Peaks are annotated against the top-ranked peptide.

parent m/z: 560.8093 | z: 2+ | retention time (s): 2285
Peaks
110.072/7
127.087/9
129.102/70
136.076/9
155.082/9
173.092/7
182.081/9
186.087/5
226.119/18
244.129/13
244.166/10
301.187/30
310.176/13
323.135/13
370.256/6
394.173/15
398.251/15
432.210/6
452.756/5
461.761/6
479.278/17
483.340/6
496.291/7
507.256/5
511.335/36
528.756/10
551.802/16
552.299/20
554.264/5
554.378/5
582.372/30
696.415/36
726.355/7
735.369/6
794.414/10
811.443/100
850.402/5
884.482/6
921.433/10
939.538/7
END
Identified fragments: {"182.081": "y1", "310.176": "y2", "398.251": "b3", "511.335": "b4", "582.372": "b5", "696.415": "b6", "811.443": "b7", "939.538": "b8", "794.414": "b7-NH3", "461.761": "b8-NH3^2", "370.256": "a3", "483.340": "a4", "554.378": "a5", "551.802": "p-H2O^2", "552.299": "p-NH3^2", "186.087": "internal-AN", "244.129": "internal-DK", "136.076": "immonium Y"}
Putative IDs:
  RQILANDKY 0.99
Mods: none | Molecular formula: C49H81N15O15 | Backbone bonds with an ion: 6 of 8 | Organism: Homo sapiens | Residues the ladder does not order: R1-I3

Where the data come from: The biological material was derived from Homo sapiens. The sample: extract: HLA-I bound peptides (immunoprecipitation). Was there a digestion step? No, the peptides were measured without protease treatment. Note that the data were acquired on Orbitrap Fusion Lumos with HCD fragmentation.